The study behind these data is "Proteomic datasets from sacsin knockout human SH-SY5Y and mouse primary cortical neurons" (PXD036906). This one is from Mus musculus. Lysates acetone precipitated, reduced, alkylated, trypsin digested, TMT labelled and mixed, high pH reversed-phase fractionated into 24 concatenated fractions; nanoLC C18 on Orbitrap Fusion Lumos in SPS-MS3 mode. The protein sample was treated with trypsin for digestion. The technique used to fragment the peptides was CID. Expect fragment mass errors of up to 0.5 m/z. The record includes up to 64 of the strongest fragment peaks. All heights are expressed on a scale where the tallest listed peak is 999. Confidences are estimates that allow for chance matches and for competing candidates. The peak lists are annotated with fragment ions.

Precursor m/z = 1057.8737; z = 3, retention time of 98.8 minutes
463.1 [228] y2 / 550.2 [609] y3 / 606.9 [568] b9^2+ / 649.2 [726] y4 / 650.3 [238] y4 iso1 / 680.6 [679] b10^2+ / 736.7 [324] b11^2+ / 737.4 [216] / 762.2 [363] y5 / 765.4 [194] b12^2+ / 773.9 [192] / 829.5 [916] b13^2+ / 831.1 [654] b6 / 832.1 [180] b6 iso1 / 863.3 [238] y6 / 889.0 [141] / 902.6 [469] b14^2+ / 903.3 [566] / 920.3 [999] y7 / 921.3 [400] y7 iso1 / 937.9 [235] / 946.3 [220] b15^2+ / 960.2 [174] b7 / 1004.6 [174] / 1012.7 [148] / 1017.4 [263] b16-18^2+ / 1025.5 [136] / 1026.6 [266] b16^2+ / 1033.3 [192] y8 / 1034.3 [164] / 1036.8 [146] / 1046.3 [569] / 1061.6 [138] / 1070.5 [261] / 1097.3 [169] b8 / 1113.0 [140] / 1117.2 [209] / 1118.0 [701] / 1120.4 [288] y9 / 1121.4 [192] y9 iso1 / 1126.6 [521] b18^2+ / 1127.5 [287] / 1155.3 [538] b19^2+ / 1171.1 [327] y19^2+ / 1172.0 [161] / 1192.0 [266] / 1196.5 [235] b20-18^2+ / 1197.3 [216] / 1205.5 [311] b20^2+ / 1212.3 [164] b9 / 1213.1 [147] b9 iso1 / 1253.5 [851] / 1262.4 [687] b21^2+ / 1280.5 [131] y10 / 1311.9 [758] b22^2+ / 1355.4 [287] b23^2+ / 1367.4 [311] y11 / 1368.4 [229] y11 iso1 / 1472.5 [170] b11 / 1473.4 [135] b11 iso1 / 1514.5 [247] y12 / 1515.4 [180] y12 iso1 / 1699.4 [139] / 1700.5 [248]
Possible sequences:
* (+229.16)-SSAQLDEHDFLGQFSC(+57.02)SLGTIVSSK(+229.16) | 99%
Intensity explained: 70%
From protein: Copine-2 (Cpne2, P59108)
Protein positions: 101-125
Species: Mus musculus
Observed mass: 3170.599 Da
Stretches of unproven order: S1-D6, S24-K25